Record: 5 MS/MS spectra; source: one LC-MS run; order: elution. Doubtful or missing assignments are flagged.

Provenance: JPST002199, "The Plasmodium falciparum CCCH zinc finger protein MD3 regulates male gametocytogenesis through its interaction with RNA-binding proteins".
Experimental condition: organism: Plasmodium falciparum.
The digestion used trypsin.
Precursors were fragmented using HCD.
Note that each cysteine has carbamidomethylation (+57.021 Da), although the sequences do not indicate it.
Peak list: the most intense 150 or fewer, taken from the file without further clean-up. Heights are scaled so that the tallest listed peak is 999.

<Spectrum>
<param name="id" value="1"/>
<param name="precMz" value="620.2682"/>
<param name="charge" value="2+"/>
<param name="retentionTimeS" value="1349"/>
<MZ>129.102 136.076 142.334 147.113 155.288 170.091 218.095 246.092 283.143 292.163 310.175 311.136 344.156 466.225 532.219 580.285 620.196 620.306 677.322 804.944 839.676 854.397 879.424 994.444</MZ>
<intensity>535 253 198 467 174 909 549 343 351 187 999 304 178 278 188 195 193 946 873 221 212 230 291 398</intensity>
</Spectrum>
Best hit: NMDTTPNFGDK (probable, 95%)
Calculated monoisotopic mass: 1238.5238 Da | Backbone bonds with an ion: 5 of 10 | Observed mass: 1238.522 Da
Peak identities:
y1 147.113
y4 466.225
y6 677.322
y8 879.424
y9 994.444
b2 246.092
y1-H2O 129.102
a2 218.095

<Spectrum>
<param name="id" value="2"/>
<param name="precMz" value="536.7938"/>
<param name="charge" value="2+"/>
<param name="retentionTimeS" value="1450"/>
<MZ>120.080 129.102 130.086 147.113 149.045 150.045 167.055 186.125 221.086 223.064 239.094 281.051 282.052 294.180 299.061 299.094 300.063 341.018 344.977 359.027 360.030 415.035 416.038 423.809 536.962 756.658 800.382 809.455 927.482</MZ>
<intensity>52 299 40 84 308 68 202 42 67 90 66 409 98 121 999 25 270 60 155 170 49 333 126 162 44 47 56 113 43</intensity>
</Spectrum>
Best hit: unknown
Observed mass: 1071.573 Da

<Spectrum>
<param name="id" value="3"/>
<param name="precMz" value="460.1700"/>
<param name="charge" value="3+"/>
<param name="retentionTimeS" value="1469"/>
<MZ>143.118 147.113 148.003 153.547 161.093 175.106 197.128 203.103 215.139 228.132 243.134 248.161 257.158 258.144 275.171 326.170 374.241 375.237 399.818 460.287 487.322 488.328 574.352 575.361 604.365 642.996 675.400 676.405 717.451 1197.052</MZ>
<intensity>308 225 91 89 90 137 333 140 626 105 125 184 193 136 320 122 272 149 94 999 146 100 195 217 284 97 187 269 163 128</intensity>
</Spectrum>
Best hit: unassigned
Observed mass: 1377.488 Da

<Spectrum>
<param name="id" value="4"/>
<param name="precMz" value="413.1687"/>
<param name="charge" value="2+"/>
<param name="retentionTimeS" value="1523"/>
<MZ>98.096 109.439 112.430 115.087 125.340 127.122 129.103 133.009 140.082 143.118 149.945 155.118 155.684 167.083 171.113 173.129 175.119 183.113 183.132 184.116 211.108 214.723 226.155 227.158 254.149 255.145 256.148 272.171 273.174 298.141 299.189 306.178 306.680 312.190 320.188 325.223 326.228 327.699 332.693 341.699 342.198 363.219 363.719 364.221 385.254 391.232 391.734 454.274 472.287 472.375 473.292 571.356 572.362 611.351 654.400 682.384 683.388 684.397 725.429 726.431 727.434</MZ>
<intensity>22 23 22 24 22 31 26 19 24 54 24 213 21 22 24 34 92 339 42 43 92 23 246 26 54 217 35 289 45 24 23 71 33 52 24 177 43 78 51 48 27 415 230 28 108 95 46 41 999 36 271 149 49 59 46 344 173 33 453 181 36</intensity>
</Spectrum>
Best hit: not identified
Observed mass: 824.323 Da

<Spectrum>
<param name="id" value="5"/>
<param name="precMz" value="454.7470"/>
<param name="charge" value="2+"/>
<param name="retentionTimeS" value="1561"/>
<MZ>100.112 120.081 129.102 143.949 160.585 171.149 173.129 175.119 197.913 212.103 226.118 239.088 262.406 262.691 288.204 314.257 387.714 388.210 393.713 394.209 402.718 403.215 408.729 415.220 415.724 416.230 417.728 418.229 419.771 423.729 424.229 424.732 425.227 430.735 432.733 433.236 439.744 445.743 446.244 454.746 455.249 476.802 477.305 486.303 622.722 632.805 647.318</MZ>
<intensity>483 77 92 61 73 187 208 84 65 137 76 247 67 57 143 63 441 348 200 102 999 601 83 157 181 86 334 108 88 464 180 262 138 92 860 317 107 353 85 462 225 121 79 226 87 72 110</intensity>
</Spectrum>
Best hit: not identified
Observed mass: 907.479 Da